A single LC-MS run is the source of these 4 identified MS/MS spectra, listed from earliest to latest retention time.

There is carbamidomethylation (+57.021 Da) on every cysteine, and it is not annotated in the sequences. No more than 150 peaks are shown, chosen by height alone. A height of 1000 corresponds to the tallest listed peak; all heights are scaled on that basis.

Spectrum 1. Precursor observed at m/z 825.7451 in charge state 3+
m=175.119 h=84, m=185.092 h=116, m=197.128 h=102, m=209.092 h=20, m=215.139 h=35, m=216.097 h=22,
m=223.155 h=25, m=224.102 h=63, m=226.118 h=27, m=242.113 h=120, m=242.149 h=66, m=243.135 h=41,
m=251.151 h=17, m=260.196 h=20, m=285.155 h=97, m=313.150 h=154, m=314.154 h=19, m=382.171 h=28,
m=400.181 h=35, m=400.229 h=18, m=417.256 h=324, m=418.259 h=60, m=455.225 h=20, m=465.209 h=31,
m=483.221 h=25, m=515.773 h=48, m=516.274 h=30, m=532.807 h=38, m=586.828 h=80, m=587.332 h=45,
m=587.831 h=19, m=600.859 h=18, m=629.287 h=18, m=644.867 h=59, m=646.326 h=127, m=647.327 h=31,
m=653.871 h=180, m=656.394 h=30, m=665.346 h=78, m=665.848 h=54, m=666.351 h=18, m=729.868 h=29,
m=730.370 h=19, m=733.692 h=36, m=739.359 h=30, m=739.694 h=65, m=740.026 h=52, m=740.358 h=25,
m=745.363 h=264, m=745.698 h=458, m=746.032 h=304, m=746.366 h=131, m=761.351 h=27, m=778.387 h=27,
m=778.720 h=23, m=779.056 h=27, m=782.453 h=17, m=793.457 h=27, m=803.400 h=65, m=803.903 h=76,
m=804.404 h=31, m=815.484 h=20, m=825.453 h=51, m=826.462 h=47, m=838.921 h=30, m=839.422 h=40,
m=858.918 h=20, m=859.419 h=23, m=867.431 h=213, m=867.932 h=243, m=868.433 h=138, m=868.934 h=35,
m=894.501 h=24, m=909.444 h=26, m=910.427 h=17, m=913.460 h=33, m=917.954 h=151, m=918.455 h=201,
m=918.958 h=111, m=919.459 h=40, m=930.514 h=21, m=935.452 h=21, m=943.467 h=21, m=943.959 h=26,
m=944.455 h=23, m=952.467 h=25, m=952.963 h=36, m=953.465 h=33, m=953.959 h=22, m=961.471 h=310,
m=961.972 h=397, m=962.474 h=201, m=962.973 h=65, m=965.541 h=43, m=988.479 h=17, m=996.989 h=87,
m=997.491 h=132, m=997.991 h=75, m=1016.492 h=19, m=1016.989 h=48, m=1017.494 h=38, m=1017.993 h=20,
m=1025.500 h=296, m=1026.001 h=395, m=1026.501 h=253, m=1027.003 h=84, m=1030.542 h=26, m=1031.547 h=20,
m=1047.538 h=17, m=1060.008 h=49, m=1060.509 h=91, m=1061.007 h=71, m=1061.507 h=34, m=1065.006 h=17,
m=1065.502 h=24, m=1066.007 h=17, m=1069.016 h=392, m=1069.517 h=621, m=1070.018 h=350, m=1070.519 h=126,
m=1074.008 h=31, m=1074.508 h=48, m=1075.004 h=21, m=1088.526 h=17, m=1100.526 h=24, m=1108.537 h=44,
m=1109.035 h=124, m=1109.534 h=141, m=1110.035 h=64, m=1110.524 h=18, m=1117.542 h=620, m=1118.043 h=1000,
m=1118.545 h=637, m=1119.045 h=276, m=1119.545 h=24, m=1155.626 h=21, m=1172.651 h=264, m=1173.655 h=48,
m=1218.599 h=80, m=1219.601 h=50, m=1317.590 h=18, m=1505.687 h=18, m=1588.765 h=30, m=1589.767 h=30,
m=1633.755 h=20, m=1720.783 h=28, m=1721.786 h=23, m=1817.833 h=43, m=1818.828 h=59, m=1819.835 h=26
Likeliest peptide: AAVPSGASTGAFEAVELRDNDKNR
Match probability: 99%
Alternatives: -
PTMs: none
Explained intensity: 81%
Organism: Acetivibrio thermocellus
Labelled peaks:
175.119,y1
417.256,y3
646.326,y5
761.351,y6
1030.542,y8
515.773,y8^2+
665.346,y11^2+
729.868,y12^2+
803.400,y13^2+
838.921,y14^2+
867.431,y15^2+
917.954,y16^2+
961.471,y17^2+
996.989,y18^2+
1025.500,y19^2+
1069.016,y20^2+
1117.542,y21^2+
745.363,y21^3+
778.387,y22^3+
242.149,b3
400.229,y3-17
1588.765,y13-17
858.918,y15-17^2+
909.444,y16-17^2+
952.467,y17-18^2+
952.963,y17-17^2+
988.479,y18-17^2+
1016.492,y19-18^2+
1016.989,y19-17^2+
1060.008,y20-18^2+
1060.509,y20-17^2+
1108.537,y21-18^2+
1109.035,y21-17^2+
216.097,SGA internal
224.102,PSG-18 internal
242.113,PSG internal
313.150,PSGA internal
400.181,PSGAS internal
314.154,PSGA internal M+1
418.259,y3 M+1
516.274,y8^2+ M+1
647.327,y5 M+1
665.848,y11^2+ M+1
666.351,y11^2+ M+2
730.370,y12^2+ M+1
745.698,y21^3+ M+1
746.032,y21^3+ M+2
746.366,y21^3+ M+3
778.720,y22^3+ M+1
779.056,y22^3+ M+2
803.903,y13^2+ M+1
804.404,y13^2+ M+2
839.422,y14^2+ M+1
859.419,y15-17^2+ M+1
867.932,y15^2+ M+1
868.433,y15^2+ M+2
868.934,y15^2+ M+3
918.455,y16^2+ M+1
918.958,y16^2+ M+2
919.459,y16^2+ M+3
953.465,y17-17^2+ M+1
953.959,y17-17^2+ M+2
961.972,y17^2+ M+1
962.474,y17^2+ M+2
962.973,y17^2+ M+3
997.491,y18^2+ M+1
997.991,y18^2+ M+2
1017.494,y19-17^2+ M+1
1017.993,y19-17^2+ M+2
1026.001,y19^2+ M+1
1026.501,y19^2+ M+2
1027.003,y19^2+ M+3
1031.547,y8 M+1
1061.007,y20-17^2+ M+1
1061.507,y20-17^2+ M+2
1069.517,y20^2+ M+1
1070.018,y20^2+ M+2
1070.519,y20^2+ M+3
1109.534,y21-17^2+ M+1
1110.035,y21-17^2+ M+2
1118.043,y21^2+ M+1
1118.545,y21^2+ M+2
1119.045,y21^2+ M+3
1589.767,y13-17 M+1

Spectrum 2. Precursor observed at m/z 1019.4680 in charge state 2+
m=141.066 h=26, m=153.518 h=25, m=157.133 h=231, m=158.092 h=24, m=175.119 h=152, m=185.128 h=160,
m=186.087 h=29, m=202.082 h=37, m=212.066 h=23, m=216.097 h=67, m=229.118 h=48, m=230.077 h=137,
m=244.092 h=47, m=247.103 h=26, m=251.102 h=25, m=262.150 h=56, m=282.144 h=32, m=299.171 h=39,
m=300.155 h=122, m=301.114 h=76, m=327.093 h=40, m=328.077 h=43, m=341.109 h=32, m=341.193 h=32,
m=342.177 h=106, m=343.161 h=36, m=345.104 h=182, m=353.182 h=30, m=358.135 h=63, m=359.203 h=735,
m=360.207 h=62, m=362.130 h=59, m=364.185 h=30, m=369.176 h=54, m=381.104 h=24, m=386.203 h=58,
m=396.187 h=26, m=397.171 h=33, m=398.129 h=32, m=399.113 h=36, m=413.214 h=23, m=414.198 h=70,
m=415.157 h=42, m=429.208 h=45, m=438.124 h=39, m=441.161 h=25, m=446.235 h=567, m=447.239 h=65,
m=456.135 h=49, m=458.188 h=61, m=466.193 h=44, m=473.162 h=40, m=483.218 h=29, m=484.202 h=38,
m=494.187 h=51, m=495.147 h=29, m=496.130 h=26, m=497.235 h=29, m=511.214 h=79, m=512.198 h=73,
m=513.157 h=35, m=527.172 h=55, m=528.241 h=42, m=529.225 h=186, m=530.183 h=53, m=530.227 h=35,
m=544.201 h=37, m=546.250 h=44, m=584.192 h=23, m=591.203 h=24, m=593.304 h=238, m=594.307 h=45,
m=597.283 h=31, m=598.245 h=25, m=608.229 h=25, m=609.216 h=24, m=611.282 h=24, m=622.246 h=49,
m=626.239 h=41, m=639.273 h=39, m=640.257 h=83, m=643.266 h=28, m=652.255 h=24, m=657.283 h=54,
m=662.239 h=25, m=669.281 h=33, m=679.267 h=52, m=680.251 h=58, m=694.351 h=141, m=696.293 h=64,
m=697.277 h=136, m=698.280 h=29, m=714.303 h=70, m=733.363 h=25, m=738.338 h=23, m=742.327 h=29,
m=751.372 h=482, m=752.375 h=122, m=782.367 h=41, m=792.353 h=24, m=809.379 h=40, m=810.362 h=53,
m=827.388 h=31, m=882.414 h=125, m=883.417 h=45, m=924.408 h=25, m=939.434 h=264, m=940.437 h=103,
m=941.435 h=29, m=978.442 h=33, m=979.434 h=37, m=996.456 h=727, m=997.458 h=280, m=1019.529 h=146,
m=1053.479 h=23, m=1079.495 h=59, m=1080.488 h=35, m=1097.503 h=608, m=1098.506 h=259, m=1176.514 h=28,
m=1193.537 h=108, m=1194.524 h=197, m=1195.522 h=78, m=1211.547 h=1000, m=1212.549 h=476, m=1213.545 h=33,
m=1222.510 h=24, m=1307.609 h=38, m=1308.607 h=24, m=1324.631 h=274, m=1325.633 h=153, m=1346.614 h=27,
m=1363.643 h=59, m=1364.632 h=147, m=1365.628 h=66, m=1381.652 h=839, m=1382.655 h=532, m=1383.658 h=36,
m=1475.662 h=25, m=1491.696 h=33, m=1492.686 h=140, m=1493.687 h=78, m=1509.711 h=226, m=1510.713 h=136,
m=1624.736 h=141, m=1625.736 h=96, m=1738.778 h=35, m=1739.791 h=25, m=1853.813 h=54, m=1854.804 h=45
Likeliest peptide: ALDNDQGLNTGGMGTFSPSR
Match probability: 99%
Alternatives: -
PTMs: none
Explained intensity: 87%
Organism: Acetivibrio thermocellus
Labelled peaks:
175.119,y1
262.150,y2
359.203,y3
446.235,y4
593.304,y5
694.351,y6
751.372,y7
882.414,y8
939.434,y9
996.456,y10
1097.503,y11
1211.547,y12
1324.631,y13
1381.652,y14
1509.711,y15
1624.736,y16
1738.778,y17
1853.813,y18
185.128,b2
300.155,b3
414.198,b4
529.225,b5
657.283,b6
714.303,b7
827.388,b8
158.092,y1-17
341.193,y3-18
342.177,y3-17
429.208,y4-17
733.363,y7-18
978.442,y10-18
979.434,y10-17
1079.495,y11-18
1193.537,y12-18
1194.524,y12-17
1307.609,y13-17
1363.643,y14-18
1364.632,y14-17
1491.696,y15-18
1492.686,y15-17
282.144,b3-18
396.187,b4-18
397.171,b4-17
511.214,b5-18
512.198,b5-17
639.273,b6-18
640.257,b6-17
696.293,b7-18
697.277,b7-17
809.379,b8-18
810.362,b8-17
924.408,b9-17
157.133,a2
386.203,a4
186.087,QG internal
202.082,DN-28 internal
216.097,NT internal
229.118,LD internal
230.077,DN internal
244.092,DQ internal
299.171,QGL internal
301.114,DQG internal
343.161,LDN internal
345.104,DND internal
358.135,NDQ internal
413.214,QGLN internal
415.157,NDQG internal
458.188,LDND internal
473.162,DNDQ internal
360.207,y3 M+1
447.239,y4 M+1
530.227,b5 M+1
594.307,y5 M+1
698.280,b7-17 M+1
752.375,y7 M+1
883.417,y8 M+1
940.437,y9 M+1
941.435,y9 M+2
997.458,y10 M+1
1098.506,y11 M+1
1195.522,y12-17 M+1
1212.549,y12 M+1
1213.545,y12 M+2
1308.607,y13-17 M+1
1325.633,y13 M+1
1365.628,y14-17 M+1
1382.655,y14 M+1
1383.658,y14 M+2
1493.687,y15-17 M+1
1510.713,y15 M+1
1625.736,y16 M+1
1739.791,y17 M+1
1854.804,y18 M+1

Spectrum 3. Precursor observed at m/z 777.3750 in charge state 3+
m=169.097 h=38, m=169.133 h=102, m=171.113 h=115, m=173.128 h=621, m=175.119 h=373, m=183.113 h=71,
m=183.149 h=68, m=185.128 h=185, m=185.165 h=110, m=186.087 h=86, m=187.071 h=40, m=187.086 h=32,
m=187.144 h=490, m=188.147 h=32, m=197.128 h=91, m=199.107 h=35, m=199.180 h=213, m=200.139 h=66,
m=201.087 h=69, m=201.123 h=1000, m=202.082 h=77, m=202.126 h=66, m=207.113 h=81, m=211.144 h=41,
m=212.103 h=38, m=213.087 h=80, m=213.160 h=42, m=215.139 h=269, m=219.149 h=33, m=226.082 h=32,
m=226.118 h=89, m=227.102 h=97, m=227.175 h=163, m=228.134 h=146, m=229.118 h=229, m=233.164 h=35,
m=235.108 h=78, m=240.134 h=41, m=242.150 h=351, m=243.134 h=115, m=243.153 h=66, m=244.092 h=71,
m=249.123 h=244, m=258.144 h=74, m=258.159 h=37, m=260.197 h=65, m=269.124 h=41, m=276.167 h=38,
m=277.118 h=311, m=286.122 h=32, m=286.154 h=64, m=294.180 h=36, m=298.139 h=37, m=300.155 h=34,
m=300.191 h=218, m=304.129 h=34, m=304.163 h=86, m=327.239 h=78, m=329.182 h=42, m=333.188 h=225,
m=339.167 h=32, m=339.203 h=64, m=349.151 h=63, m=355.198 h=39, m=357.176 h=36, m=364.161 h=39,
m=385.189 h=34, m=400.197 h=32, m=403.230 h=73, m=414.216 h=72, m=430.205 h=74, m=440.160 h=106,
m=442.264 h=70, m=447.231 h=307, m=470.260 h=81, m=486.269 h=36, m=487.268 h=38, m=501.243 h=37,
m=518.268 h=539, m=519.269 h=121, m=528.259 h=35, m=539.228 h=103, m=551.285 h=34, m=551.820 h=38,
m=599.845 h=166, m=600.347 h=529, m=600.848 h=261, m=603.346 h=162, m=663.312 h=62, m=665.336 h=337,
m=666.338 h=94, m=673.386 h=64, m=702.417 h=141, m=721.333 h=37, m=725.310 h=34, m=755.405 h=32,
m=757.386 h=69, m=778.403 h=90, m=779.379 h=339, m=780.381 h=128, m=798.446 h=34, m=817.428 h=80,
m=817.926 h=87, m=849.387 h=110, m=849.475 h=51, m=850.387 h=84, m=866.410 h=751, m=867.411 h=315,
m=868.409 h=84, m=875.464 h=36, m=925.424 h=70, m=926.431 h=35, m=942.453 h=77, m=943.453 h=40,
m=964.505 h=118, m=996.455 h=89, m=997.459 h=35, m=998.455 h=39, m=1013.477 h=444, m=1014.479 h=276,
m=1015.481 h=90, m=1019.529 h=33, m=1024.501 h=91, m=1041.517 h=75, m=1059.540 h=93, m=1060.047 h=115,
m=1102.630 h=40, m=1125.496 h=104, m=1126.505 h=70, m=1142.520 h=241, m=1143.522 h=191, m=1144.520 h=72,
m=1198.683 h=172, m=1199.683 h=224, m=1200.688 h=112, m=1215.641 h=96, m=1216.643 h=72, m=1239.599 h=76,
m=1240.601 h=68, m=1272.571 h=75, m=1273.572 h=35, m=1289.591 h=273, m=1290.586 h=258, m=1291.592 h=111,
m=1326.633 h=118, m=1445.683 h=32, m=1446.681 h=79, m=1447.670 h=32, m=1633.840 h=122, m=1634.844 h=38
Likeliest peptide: TVVWNGPMGVFEFSNFANGTR
Match probability: 99%
Alternatives: -
PTMs: none
Explained intensity: 54%
Organism: Acetivibrio thermocellus
Labelled peaks:
175.119,y1
276.167,y2
333.188,y3
447.231,y4
518.268,y5
665.336,y6
779.379,y7
866.410,y8
1013.477,y9
1142.520,y10
1289.591,y11
1445.683,y13
201.123,b2
300.191,b3
486.269,b4
942.453,b9
1041.517,b10
258.159,y2-18
430.205,y4-17
501.243,y5-17
849.387,y8-17
996.455,y9-17
1125.496,y10-17
1272.571,y11-17
183.113,b2-18
925.424,b9-17
1446.681,b13-18
173.128,a2
186.087,AN internal
202.082,SN internal
207.113,FS-28 internal
235.108,FS internal
249.123,FE-28 internal
269.124,NGP internal
277.118,FE internal
286.122,GPM internal
286.154,VW internal
304.163,GVF internal
349.151,FSN internal
385.189,PMGV internal
400.197,VWN internal
202.126,b2 M+1
519.269,y5 M+1
666.338,y6 M+1
780.381,y7 M+1
850.387,y8-17 M+1
867.411,y8 M+1
868.409,y8 M+2
926.431,b9-17 M+1
943.453,b9 M+1
997.459,y9-17 M+1
998.455,y9-17 M+2
1014.479,y9 M+1
1015.481,y9 M+2
1126.505,y10-17 M+1
1143.522,y10 M+1
1144.520,y10 M+2
1273.572,y11-17 M+1
1290.586,y11 M+1
1291.592,y11 M+2

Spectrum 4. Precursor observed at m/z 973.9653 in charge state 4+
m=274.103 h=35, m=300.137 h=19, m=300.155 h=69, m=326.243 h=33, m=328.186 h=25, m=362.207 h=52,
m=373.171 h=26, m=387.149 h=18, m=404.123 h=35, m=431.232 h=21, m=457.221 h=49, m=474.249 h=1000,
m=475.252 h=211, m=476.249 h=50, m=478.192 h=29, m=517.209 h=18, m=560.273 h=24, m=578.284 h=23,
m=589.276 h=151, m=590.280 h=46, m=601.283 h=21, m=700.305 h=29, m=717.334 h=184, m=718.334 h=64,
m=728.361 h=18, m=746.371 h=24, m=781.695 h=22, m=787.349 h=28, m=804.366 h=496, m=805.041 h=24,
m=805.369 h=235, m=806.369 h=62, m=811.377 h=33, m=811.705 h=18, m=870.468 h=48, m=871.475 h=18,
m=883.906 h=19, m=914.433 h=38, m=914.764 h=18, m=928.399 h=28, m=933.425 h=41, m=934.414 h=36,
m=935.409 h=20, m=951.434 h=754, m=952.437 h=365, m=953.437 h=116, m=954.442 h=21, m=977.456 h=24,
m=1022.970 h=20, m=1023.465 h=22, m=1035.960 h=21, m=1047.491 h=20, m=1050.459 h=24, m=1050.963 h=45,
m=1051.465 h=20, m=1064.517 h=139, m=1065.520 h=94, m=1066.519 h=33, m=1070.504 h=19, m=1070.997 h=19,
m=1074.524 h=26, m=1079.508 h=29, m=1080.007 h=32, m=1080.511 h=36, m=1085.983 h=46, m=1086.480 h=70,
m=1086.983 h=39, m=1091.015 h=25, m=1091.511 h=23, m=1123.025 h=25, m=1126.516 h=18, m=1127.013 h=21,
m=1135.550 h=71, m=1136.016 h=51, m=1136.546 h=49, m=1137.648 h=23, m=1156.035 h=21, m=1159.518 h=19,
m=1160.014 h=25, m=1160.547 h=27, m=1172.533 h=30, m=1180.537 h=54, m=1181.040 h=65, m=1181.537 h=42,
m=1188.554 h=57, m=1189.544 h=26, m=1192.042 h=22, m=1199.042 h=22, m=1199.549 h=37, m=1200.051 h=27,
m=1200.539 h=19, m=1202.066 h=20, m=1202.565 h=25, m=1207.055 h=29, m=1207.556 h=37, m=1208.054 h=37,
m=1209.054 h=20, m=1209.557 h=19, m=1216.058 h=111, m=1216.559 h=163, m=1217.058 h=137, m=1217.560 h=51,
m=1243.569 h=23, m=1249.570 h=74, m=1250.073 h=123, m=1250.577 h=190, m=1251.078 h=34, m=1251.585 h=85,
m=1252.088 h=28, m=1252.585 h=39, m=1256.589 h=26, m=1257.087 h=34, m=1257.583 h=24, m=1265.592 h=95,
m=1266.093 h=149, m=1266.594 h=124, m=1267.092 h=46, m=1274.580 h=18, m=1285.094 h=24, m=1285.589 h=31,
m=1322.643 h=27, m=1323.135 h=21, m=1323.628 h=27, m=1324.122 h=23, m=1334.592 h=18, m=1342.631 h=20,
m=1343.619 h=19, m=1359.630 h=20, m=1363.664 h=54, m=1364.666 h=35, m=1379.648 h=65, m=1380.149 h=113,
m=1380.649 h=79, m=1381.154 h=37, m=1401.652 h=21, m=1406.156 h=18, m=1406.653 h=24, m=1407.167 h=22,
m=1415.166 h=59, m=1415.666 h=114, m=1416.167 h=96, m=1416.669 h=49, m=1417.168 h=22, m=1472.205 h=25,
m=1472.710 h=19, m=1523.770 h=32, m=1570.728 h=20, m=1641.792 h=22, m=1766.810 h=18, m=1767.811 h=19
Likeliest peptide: LFTSESVTEGHPDKICDQISDAVLDAIFSQDPMAR
Match probability: 99%
Alternatives: -
PTMs: only the fixed ones
Explained intensity: 76%
Organism: Acetivibrio thermocellus
Labelled peaks:
474.249,y4
589.276,y5
717.334,y6
804.366,y7
951.434,y8
1064.517,y9
1135.550,y10
1363.664,y12
1126.516,y20^2+
362.207,b3
578.284,b5
1188.554,b11
601.283,b16^3+
1022.970,b18^2+
1079.508,b19^2+
1123.025,b20^2+
1180.537,b21^2+
1216.058,b22^2+
1265.592,b23^2+
1379.648,b25^2+
1415.166,b26^2+
457.221,y4-17
700.305,y6-17
933.425,y8-18
934.414,y8-17
1047.491,y9-17
431.232,b4-18
560.273,b5-18
746.371,b7-18
1070.504,b19-18^2+
1207.055,b22-18^2+
1256.589,b23-18^2+
1406.156,b26-18^2+
274.103,SDA internal
300.137,PMA internal
300.155,LDA internal
328.186,VLD internal
373.171,SDAV internal
404.123,CDQ internal
476.249,IFSQ internal
478.192,FSQD internal
517.209,ICDQ internal
475.252,y4 M+1
590.280,y5 M+1
718.334,y6 M+1
805.369,y7 M+1
806.369,y7 M+2
952.437,y8 M+1
953.437,y8 M+2
954.442,y8 M+3
1023.465,b18^2+ M+1
1065.520,y9 M+1
1066.519,y9 M+2
1070.997,b19-18^2+ M+1
1080.007,b19^2+ M+1
1080.511,b19^2+ M+2
1127.013,y20^2+ M+1
1136.546,y10 M+1
1181.040,b21^2+ M+1
1181.537,b21^2+ M+2
1207.556,b22-18^2+ M+1
1208.054,b22-18^2+ M+2
1216.559,b22^2+ M+1
1217.058,b22^2+ M+2
1217.560,b22^2+ M+3
1257.087,b23-18^2+ M+1
1257.583,b23-18^2+ M+2
1266.093,b23^2+ M+1
1266.594,b23^2+ M+2
1267.092,b23^2+ M+3
1364.666,y12 M+1
1380.149,b25^2+ M+1
1380.649,b25^2+ M+2
1381.154,b25^2+ M+3
1406.653,b26-18^2+ M+1
1415.666,b26^2+ M+1
1416.167,b26^2+ M+2
1416.669,b26^2+ M+3

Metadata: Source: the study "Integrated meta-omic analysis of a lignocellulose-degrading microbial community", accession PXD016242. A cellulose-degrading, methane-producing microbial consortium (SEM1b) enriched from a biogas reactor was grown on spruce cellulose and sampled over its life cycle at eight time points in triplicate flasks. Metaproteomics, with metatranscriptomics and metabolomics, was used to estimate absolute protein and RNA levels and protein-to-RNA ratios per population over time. Sample details: organism: SEM1b microbial consortium (Ruminiclostridium thermocellum, Coprothermobacter proteolyticus, Methanothermobacter thermautotrophicus and others); material: cells from culture; medium: spruce cellulose medium; time: 13 h. Proteins were subjected to digestion with trypsin. Acquired on Q Exactive with HCD.